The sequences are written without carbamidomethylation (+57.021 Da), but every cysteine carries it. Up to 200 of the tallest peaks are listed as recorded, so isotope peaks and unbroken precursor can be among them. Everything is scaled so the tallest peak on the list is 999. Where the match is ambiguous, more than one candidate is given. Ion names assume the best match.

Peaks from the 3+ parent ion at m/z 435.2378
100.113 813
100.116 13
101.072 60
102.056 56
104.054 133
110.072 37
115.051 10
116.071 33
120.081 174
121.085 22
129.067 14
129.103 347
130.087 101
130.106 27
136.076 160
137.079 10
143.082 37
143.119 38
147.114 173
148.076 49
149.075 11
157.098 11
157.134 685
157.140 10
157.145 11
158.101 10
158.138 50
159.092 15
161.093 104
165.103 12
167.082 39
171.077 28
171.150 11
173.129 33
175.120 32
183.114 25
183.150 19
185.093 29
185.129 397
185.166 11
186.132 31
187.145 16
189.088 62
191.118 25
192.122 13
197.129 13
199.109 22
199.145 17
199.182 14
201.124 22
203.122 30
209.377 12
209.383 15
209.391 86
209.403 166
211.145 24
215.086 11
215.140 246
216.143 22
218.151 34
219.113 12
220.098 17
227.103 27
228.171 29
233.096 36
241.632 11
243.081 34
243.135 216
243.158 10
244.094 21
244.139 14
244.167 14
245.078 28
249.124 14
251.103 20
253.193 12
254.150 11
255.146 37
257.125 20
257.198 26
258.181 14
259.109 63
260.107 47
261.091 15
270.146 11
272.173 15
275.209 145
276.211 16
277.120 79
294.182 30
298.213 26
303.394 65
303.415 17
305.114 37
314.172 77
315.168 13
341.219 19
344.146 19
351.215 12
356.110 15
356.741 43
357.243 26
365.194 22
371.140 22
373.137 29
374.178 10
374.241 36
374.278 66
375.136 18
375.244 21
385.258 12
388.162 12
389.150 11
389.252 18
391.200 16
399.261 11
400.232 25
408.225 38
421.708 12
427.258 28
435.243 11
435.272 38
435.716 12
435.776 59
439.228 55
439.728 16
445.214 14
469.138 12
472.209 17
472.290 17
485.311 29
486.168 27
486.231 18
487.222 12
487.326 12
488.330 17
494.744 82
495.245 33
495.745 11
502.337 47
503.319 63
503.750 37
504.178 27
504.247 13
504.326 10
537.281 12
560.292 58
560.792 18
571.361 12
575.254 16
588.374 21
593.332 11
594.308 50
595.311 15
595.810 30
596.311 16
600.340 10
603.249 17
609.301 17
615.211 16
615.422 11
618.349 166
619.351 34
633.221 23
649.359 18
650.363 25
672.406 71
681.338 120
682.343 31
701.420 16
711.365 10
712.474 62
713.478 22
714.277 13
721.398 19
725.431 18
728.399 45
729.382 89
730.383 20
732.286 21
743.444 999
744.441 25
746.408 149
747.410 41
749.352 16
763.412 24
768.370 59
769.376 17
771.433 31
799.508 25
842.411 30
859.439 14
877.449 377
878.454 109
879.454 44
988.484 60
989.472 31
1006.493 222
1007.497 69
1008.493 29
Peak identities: {"147.114": "y1 +K", "275.209": "y2 +K", "374.278": "y3 +V", "503.319": "y4 +E", "618.349": "y5 +D", "746.408": "y6 +Q", "877.449": "y7 +M", "439.228": "y7++", "1006.493": "y8 +E", "503.750": "y8++", "560.292": "y9++ +L", "595.810": "y10++ +A", "185.129": "b2 +LA", "298.213": "b3 +L", "427.258": "b4 +E", "129.103": "y1-H2O", "130.087": "y1-NH3", "257.198": "y2-H2O", "258.181": "y2-NH3", "485.311": "y4-H2O", "243.158": "y4-H2O++", "600.340": "y5-H2O", "728.399": "y6-H2O", "729.382": "y6-NH3", "365.194": "y6-NH3++", "859.439": "y7-H2O", "988.484": "y8-H2O", "989.472": "y8-NH3", "494.744": "y8-H2O++", "157.134": "a2", "399.261": "a4", "314.172": "int. ALE", "344.146": "int. DEV", "371.140": "int. EMQ-H2O", "373.137": "int. QDE", "374.178": "int. LEM", "375.136": "int. MQD", "389.150": "int. EMQ", "445.214": "int. ALEM", "472.209": "int. QDEV", "504.178": "int. EMQD", "101.072": "immonium Q", "102.056": "immonium E", "104.054": "immonium M", "130.106": "y1-H2O isotope", "186.132": "b2 isotope", "276.211": "y2 isotope", "439.728": "y7++ isotope", "495.245": "y8-H2O++ isotope", "495.745": "y8-H2O++ 2nd isotope", "504.247": "y8++ isotope", "560.792": "y9++ isotope", "596.311": "y10++ isotope", "619.351": "y5 isotope", "730.383": "y6-NH3 isotope", "747.410": "y6 isotope", "878.454": "y7 isotope", "879.454": "y7 2nd isotope", "1007.497": "y8 isotope", "1008.493": "y8 2nd isotope"}
Hits:
- LALEMQDEVKK	0.99
Modified residues: none
Formula: C56H98N14O19S
Monoisotopic mass: 1302.6853 Da
Error: +4.8 ppm
Backbone bonds with an ion: 10 of 10
Source protein: Cytochrome c oxidase assembly factor 7 homolog (Coa7, Q9W5N0)
Protein's organism: Drosophila melanogaster
Precursor neutral mass: 1302.692 Da

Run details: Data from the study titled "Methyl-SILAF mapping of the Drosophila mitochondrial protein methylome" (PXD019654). The sample was obtained from Drosophila melanogaster. Digestion was done with trypsin. Ion dissociation was performed by HCD.